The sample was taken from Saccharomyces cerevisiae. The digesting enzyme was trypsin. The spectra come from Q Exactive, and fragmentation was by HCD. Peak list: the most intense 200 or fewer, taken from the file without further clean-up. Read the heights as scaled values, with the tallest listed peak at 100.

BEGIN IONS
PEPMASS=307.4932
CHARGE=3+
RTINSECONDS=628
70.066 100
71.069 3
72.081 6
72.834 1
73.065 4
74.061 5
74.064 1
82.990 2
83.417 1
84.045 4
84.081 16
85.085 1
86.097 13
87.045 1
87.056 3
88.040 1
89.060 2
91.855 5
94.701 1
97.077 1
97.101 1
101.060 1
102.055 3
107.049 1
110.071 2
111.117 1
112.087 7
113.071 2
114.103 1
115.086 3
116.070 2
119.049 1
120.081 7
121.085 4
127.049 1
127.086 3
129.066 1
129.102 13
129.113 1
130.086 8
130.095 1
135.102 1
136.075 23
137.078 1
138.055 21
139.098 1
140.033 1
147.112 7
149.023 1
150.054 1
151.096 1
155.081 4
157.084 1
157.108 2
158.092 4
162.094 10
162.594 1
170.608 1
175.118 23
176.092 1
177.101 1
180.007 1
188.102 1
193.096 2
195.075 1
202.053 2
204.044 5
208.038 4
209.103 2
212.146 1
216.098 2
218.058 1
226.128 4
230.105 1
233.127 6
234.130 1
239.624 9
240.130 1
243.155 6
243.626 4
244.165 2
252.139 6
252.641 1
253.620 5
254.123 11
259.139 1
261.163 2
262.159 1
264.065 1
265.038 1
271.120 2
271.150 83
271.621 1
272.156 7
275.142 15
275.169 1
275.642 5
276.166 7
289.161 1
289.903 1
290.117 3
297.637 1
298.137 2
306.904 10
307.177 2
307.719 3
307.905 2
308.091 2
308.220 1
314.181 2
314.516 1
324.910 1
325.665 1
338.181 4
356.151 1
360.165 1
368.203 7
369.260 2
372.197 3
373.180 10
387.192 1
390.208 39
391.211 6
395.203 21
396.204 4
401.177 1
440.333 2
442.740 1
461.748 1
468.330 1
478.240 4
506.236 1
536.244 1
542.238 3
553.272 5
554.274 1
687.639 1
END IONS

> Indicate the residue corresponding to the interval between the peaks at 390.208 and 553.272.
The gap comes to 163.064. The residue that fits is tyrosine (Y), residue mass 163.063.

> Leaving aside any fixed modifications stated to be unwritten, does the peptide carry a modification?
Modifications to report: none.

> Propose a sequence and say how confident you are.
RNPYNTR
How sure: 99%
Other possibilities: none found

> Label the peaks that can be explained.
70.066 → imm. P
271.150 → b2
390.208 → y3
175.118 → y1
136.075 → imm. Y
254.123 → b2-NH3
373.180 → y3-NH3
112.087 → imm. R-NH3
276.166 → y2
272.156 → b2 iso1
368.203 → b3
243.155 → a2
391.211 → y3 iso1
74.061 → imm. T
553.272 → y4
158.092 → y1-NH3
87.056 → imm. N
71.069 → imm. P iso1
372.197 → y3-H2O
157.108 → y1-H2O
216.098 → int. NT
536.244 → y4-NH3
188.102 → int. NT-CO
137.078 → imm. Y iso1
176.092 → b3-NH3++
129.113 → a1
554.274 → y4 iso1
259.139 → y2-NH3
325.665 → y5++

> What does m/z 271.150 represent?
The peak at m/z 271.150 is assigned to b2, which represents the first 2 residues (RN), charge 1+.

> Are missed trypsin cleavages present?
Missed sites: 1, after R1.